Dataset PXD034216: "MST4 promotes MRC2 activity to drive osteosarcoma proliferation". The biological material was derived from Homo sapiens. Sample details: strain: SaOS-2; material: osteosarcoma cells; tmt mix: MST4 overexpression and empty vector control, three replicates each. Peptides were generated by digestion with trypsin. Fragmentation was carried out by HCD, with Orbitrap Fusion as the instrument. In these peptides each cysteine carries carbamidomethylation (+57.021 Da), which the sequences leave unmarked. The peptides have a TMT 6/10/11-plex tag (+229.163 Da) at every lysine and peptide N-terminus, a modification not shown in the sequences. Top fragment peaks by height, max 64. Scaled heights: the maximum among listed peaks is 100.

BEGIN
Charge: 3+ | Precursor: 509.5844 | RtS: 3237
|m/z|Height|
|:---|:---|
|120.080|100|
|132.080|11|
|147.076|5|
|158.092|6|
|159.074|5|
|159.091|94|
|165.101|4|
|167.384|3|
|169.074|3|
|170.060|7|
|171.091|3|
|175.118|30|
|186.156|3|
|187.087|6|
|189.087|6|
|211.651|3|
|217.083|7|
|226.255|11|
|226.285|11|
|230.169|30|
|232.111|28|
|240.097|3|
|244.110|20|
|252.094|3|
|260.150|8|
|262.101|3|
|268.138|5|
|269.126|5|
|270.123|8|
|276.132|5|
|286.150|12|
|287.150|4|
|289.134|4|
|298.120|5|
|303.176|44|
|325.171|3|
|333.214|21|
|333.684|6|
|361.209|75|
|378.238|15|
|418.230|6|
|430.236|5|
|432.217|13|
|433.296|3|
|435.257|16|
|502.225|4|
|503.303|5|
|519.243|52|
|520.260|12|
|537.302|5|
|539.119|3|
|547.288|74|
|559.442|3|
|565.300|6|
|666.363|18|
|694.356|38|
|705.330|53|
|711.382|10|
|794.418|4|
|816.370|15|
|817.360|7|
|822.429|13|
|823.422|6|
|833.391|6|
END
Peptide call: MWFQWSEQR, very strong
Chemical formula: C68[13C]4H100N17[15N]O17S
Mass error: -1.7 ppm
Intensity explained: 70%
Bond coverage: 8 of 8
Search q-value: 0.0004
Protein: Surfeit locus protein 4 (SURF4, O15260)
Location: 44-52
Order not fixed by the main ion series: none
Assignments: y1 175.118, y2 303.176, y3 432.217, y4 519.243, y5 705.330, y6 833.391, b1 361.209, b2 547.288, b3 694.356, y1-17 158.092, y2-17 286.150, y4-17 502.225, y6-17 816.370, a1 333.214, a3 666.363, int SE-28 189.087, int SE 217.083, int FQ 276.132, imm. F 120.080, imm. W 159.091, cleaved tag 230.169